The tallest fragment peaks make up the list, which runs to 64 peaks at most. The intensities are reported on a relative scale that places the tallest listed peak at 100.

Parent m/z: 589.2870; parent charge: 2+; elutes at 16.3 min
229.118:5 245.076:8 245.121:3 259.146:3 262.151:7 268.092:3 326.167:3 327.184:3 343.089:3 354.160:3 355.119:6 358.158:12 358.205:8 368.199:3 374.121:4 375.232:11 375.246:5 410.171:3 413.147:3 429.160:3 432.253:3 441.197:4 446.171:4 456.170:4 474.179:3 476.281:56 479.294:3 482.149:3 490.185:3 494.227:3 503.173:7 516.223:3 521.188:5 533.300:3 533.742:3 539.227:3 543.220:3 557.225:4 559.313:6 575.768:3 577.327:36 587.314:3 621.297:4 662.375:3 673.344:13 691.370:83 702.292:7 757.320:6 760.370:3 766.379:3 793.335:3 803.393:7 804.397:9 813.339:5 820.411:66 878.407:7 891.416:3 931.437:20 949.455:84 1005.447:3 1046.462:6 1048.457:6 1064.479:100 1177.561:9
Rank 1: IDEENTTISR
Certainty: 99%
Modified residues: none
Chemical formula: C47H80N14O21
Error: -2.4 ppm
Intensity explained: 76%
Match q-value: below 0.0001
Taxon: Bos taurus
Residues whose order the peaks leave open: S9-R10
Peak assignments:
229.118: b2+
245.076: int DE
245.121: y2-NH3+
262.151: y2+
358.158: b3+
358.205: y3-NH3+
375.232: y3+
474.179: int EENT
476.281: y4+
559.313: y5-H2O+
577.327: y5+
691.370: y6+
702.292: b6+
803.393: y7-NH3+
820.411: y7+
931.437: y8-H2O+
949.455: y8+
1046.462: y9-H2O+
1064.479: y9+
1177.561: precursor+

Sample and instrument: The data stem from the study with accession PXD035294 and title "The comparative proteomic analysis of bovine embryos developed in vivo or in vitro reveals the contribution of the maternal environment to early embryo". The sample material stems from Bos taurus. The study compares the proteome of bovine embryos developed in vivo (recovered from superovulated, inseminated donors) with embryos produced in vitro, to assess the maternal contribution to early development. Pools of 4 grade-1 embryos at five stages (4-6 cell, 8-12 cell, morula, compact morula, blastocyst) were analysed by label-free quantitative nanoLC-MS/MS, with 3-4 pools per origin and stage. Conditions of this sample: material: pool of 4 embryos; time: 8-12 cell stage. Cleavage enzyme: trypsin. The measurements were made on timsTOF.